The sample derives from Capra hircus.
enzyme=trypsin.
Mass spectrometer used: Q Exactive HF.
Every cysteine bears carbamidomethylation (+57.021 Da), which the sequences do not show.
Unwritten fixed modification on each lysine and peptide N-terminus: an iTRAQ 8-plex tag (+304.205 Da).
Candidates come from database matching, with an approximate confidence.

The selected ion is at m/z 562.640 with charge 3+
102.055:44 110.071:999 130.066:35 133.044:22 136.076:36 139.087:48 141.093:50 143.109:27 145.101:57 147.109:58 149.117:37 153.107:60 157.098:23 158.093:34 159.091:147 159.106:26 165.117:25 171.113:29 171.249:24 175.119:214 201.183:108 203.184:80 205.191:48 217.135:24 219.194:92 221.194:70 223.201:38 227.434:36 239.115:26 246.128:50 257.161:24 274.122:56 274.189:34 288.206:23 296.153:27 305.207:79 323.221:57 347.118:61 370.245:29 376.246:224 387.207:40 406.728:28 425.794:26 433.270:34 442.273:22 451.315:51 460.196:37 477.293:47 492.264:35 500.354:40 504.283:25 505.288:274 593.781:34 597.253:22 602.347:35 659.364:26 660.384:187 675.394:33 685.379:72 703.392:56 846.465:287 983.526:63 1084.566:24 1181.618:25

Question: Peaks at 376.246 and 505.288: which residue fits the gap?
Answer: gap=129.042; residue=glutamate (E); residue mass=129.043

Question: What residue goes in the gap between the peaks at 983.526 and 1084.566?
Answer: The residue mass of threonine (T) is 101.048, which matches the gap of 101.040.

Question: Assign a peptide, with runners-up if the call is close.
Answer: AEPTHWCLLVR 99%

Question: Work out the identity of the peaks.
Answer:
102.06 E immonium
110.07 H immonium
133.04 C(cam) immonium
158.09 y(1)-NH3
159.09 W immonium
175.12 y(1)
239.12 internal TH
246.13 internal CL-CO
257.16 y(2)-NH3
274.12 internal CL
274.19 y(2)
347.12 internal WC
370.25 y(3)-NH3
376.25 b(1)
387.21 internal CLL
477.29 a(2)
492.26 y(7)^2+
500.35 y(4)
505.29 b(2)
593.78 b(7)^2+
602.35 b(3)
660.38 y(5)
675.39 a(4)
685.38 b(4)-H2O
703.39 b(4)
846.47 y(6)
983.53 y(7)
1084.57 y(8)
1181.62 y(9)